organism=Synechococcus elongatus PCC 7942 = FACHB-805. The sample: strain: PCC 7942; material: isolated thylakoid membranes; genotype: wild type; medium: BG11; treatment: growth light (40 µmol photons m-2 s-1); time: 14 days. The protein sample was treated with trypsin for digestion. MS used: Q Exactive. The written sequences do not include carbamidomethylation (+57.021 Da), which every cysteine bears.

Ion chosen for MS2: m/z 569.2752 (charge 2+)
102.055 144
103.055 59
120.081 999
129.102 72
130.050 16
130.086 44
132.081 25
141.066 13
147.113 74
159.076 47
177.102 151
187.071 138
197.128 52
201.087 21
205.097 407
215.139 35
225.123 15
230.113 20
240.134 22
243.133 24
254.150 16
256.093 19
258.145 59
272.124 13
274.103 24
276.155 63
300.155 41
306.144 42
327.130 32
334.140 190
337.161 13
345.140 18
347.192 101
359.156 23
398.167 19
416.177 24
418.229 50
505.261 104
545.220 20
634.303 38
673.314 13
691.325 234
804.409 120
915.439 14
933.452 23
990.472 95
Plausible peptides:
1) FGELGESAAEK (99%)
Modified residues: none | Theoretical neutral mass: 1136.5350 Da | Error: +0.8 ppm | Intensity explained: 92% | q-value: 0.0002 | Precursor neutral mass: 1136.536 Da | Order not shown by the fragments: none
Peak annotations:
102.055 144 imm. E
103.055 59 ?
120.081 999 imm. F
129.102 72 y1-H2O
130.050 16 ?
130.086 44 y1-NH3
132.081 25 ?
141.066 13 SA-H2O internal
147.113 74 y1
159.076 47 SA internal
177.102 151 a2
187.071 138 GE internal
197.128 52 ?
201.087 21 AE internal
205.097 407 b2
215.139 35 EL-CO internal
225.123 15 EL-H2O internal
230.113 20 SAA internal
240.134 22 ?
243.133 24 EL internal
254.150 16 ?
256.093 19 GES-H2O internal
258.145 59 y2-H2O
272.124 13 AAE internal
274.103 24 GES internal
276.155 63 y2
300.155 41 GEL internal
306.144 42 a3
327.130 32 ?
334.140 190 b3
337.161 13 y7-H2O²⁺
345.140 18 GESA internal
347.192 101 y3
359.156 23 ESAA internal
398.167 19 ?
416.177 24 ?
418.229 50 y4
505.261 104 y5
545.220 20 ?
634.303 38 y6
673.314 13 y7-H2O
691.325 234 y7
804.409 120 y8
915.439 14 y9-H2O
933.452 23 y9
990.472 95 y10